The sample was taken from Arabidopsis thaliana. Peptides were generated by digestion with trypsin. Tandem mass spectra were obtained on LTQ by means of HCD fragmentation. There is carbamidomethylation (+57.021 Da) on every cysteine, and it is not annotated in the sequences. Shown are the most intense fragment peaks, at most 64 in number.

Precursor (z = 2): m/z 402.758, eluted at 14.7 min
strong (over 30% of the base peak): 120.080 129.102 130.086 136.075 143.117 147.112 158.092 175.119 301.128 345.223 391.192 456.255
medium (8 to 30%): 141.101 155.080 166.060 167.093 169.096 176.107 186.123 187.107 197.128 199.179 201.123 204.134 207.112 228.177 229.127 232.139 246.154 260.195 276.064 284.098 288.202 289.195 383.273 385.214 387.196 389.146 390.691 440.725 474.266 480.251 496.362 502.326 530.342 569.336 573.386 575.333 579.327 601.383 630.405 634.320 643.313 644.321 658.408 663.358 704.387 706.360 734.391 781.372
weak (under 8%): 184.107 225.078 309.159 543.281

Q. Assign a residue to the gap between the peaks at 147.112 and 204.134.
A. Gap of 57.022 observed, consistent with residue mass 57.021 for glycine (G).

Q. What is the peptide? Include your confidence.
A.
#1 RLIFAGK (85%)
#2 RLLAFGK (5%)
The evidence is split between these peptides.

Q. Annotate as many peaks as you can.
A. F immonium 120.080 | y1-H2O 129.102 | y1-NH3 130.086 | y1 147.112 | y2-H2O 186.123 | y2-NH3 187.107 | y2 204.134 | b3 383.273 | b4 530.342 | a5 573.386 | b5 601.383 | a6 630.405 | b6 658.408

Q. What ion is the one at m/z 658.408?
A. It is b6 at m/z 658.408: the first 6 residues (RLIFAG), charge 1+.

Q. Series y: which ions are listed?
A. y1 and y2.

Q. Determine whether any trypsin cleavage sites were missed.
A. The enzyme failed to cut after R1, giving a count of 1.